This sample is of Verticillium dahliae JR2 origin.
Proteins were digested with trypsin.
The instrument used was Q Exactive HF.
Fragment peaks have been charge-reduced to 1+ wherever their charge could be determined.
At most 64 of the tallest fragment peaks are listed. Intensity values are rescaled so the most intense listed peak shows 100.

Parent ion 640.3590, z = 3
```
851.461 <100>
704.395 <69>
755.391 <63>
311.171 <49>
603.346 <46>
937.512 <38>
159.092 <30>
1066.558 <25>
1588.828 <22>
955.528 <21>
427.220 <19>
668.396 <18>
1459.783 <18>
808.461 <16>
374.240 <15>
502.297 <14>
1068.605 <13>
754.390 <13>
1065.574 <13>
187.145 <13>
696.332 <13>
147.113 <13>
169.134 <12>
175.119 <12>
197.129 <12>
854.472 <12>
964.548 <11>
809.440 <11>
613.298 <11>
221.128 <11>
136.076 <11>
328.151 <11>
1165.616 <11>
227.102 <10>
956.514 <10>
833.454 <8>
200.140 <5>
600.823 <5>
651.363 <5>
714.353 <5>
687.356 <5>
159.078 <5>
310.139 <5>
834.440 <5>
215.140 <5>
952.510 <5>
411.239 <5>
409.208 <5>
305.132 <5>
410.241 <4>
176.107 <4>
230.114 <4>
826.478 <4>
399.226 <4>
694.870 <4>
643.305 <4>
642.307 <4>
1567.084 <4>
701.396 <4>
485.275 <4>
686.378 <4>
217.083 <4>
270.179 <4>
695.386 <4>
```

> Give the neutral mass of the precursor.
1918.055 Da [(m/z − 1.00728) × 3].

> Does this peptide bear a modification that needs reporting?
None.

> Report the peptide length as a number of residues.
Its length is 16 residues.

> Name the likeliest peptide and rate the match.
KLPETVWTIFTTQNIK, probability 0.99

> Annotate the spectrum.
147.113  y1 +K
374.240  y3 +NI
502.297  y4 +Q
603.346  y5 +T
704.395  y6 +T
851.461  y7 +F
964.548  y8 +I
668.396  b6
854.472  b7 +W
955.528  b8 +T
1068.605  b9 +I
485.275  y4-17
686.378  y6-18
687.356  y6-17
833.454  y7-18
834.440  y7-17
651.363  b6-17
937.512  b8-18
826.478  a7
187.145  int. TI-28
197.129  int. TI-18
215.140  int. TI
227.102  int. PE
230.114  int. TQ
310.139  int. PET-18
328.151  int. PET
427.220  int. PETV
613.298  int. PETVW
159.092  W immonium

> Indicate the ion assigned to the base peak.
The m/z 851.461 peak is y7, meaning the last 7 residues (FTTQNIK), charge 1+.

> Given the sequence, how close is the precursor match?
Referenced to the computed m/z of 640.3594, the error is -0.6 ppm.

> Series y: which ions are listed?
y1, y3, y4, y5, y6, y7 and y8.

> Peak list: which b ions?
b6, b7, b8 and b9.